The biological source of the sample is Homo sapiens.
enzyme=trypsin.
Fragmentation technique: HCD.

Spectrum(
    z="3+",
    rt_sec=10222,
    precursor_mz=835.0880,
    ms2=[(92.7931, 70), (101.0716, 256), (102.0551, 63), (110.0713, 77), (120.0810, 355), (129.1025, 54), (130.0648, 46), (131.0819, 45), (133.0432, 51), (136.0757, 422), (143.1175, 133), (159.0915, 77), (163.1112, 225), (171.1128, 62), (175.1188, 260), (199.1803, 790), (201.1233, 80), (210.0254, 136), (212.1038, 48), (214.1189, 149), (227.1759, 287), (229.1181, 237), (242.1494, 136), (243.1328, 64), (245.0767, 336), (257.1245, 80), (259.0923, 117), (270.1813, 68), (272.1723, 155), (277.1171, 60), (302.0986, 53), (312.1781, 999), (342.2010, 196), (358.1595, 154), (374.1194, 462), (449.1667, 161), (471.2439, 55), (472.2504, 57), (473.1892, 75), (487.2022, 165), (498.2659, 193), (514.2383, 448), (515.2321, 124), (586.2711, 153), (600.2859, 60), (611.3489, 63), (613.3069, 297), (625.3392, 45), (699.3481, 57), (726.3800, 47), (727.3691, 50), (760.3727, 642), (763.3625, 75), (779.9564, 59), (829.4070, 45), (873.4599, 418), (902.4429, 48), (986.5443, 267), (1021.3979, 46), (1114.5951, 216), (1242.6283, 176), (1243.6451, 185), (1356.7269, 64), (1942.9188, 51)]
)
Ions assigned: 175.1188 (y1+ +R), 312.1781 (y2+ +H), 514.2383 (y4+ +SD), 613.3069 (y5+ +V), 760.3727 (y6+ +F), 873.4599 (y7+ +L), 986.5443 (y8+ +L), 1114.5951 (y9+ +Q), 1243.6451 (y10+ +Q(deam)), 1356.7269 (y11+ +I), 829.4070 (y14++ +EGD), 227.1759 (b2+ +IL), 342.2010 (b3+ +D), 471.2439 (b4+ +E), 600.2859 (b5+ +E), 699.3481 (b6+ +V), 727.3691 (y12-H2O++), 199.1803 (a2+), 201.1233 (int. LD-CO), 229.1181 (int. LD), 242.1494 (int. QL), 243.1328 (int. IQ(deam)), 245.0767 (int. DE), 259.0923 (int. EE), 277.1171 (int. FE), 302.0986 (int. EGD), 358.1595 (int. LDE), 374.1194 (int. DEE), 449.1667 (int. FEGD), 473.1892 (int. DEEV), 487.2022 (int. LDEE), 101.0716 (Imm-Q), 102.0551 (Imm-E), 110.0713 (Imm-H), 120.0810 (Imm-F)
Assignment: ILDEEVFEGDIQ(deam)QLLFVSDHR 70%; alternatively ILDEEVFEGDIQQLLFVSDHR picked at isotope +1 15%
Taxon: Homo sapiens | Observed mass: 2502.242 Da